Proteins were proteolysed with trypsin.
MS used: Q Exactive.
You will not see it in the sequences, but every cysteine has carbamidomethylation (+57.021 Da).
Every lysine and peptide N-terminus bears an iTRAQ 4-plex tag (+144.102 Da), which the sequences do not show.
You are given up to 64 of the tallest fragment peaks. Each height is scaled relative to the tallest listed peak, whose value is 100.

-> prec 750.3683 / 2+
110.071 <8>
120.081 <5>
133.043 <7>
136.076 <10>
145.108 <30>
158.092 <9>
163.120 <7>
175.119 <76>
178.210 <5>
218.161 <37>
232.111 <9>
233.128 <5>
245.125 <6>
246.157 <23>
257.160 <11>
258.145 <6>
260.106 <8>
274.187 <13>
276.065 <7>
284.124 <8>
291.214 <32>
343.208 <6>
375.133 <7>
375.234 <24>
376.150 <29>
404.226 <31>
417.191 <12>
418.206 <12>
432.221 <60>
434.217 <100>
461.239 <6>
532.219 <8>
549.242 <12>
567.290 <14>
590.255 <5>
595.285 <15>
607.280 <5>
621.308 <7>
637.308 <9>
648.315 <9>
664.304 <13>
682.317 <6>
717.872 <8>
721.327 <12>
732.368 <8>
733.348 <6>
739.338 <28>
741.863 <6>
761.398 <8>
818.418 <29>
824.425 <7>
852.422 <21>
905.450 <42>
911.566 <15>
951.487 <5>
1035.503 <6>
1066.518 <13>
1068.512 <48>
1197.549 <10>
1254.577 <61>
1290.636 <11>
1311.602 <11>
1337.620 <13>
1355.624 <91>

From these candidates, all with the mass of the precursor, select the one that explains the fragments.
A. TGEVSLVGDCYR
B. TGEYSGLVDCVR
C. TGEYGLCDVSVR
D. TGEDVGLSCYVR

Answer: B, TGEYSGLVDCVR.

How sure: 99%
Fragment assignments:
133.04 → immonium C(cam)
136.08 → immonium Y
145.11 → intact tag
158.09 → y1-NH3
175.12 → y1
218.16 → a1
232.11 → internal-CV-CO
246.16 → b1
257.16 → y2-NH3
258.15 → internal-SGL
260.11 → internal-CV
274.19 → y2
276.07 → internal-DC
375.13 → internal-VDC
404.23 → a3
417.19 → y3-NH3
432.22 → b3
434.22 → y3
532.22 → y4-NH3
549.24 → y4
567.29 → a4
595.29 → b4
648.32 → y5
664.30 → b5-H2O
682.32 → b5
721.33 → b6-H2O
739.34 → b6
761.40 → y6
818.42 → y7
824.43 → a7
852.42 → b7
905.45 → y8
951.49 → b8
1066.52 → b9
1068.51 → y9
1197.55 → y10
1254.58 → y11